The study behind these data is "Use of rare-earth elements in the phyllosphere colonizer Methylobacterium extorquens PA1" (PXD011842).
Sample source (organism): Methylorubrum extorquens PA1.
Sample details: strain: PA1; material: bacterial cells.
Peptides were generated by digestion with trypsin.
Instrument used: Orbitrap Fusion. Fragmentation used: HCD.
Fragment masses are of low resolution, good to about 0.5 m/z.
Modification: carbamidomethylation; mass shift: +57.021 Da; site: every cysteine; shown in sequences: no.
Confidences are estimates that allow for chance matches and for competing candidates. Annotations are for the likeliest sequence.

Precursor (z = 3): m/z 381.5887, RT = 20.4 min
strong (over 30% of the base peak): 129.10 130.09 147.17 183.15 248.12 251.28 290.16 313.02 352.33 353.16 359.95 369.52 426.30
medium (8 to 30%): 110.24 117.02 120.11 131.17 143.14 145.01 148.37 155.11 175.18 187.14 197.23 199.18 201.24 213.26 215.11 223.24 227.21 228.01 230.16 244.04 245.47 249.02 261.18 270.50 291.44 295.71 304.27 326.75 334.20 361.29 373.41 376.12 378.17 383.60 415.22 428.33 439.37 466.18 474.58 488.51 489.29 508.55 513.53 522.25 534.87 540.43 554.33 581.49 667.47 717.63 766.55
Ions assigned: 129.10 (y1-18), 147.17 (y1), 183.15 (b2-17), 230.16 (y2-18), 248.12 (y2), 361.29 (y3)
Sequence: KAVKEILITK - probable, 90%
Modified residues: none | Molecular formula: C53H99N13O14 | Intensity explained: 20% | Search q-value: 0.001 | Observed mass: 1141.744 Da | Stretches of unproven order: K1-L7